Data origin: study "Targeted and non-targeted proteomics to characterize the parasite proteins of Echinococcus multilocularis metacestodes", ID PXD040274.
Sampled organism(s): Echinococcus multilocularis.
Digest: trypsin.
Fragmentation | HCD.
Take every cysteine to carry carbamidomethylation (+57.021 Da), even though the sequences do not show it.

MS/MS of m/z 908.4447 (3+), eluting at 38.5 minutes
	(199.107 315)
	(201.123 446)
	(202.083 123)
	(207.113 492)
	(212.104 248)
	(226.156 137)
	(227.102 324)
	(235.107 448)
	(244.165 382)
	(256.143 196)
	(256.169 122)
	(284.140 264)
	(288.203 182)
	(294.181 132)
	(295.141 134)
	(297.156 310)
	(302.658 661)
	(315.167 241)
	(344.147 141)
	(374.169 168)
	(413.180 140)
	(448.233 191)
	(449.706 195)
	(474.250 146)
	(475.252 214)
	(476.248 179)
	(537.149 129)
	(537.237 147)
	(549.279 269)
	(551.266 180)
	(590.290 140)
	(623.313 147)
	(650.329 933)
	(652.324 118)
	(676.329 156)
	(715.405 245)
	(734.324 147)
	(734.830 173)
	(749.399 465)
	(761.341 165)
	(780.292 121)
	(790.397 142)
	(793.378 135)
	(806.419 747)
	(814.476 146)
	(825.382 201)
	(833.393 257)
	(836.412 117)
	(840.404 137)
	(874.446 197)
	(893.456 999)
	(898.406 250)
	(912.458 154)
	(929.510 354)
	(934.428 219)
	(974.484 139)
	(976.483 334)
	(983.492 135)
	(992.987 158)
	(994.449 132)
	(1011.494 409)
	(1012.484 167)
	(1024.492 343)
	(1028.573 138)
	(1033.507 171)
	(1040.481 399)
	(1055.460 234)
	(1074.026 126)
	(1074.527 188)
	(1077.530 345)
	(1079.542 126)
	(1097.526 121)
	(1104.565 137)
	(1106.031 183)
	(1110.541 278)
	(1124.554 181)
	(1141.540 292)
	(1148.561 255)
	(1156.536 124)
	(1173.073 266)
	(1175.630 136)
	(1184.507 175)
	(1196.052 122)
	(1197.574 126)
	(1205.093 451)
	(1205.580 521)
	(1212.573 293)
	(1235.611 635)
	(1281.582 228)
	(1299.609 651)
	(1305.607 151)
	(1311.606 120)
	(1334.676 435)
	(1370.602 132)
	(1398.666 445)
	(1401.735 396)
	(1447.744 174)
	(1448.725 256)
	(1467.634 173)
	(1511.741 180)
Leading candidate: LSNPTYGDLNHLVSATM[+15.9949]SGVTTCLR [99%]
PTMs: oxidation on M17
Chemical formula: C114H187N33O40S2
Calculated monoisotopic mass: 2722.3055 Da
Precursor error: +2.5 ppm
Matched intensity: 44%
Cleavages seen: 19 of 24
Taxon: Echinococcus multilocularis
Measured neutral mass: 2722.312 Da
Peak labels: {"b2": 201.12, "y2": 288.20, "b3-H2O": 297.16, "b3": 315.17, "y3": 448.23, "y4": 549.28, "y5": 650.33, "b6": 676.33, "y6": 749.40, "y7": 806.42, "y8": 893.46, "y9-CH4SO": 976.48, "y19++": 1024.49, "y9": 1040.48, "y20-CH4SO++": 1074.03, "y20-CH4SO++ isotope": 1074.53, "y10-CH4SO": 1077.53, "y20-NH3++": 1097.53, "y20++": 1106.03, "y21-CH4SO++": 1124.55, "y10": 1141.54, "y21++": 1156.54, "y22-H2O++": 1196.05, "y22++": 1205.09, "b11": 1212.57, "y12-CH4SO": 1235.61, "y12-H2O": 1281.58, "y12": 1299.61, "y24++": 1305.61, "y13-CH4SO": 1334.68, "y13": 1398.67, "b14": 1511.74}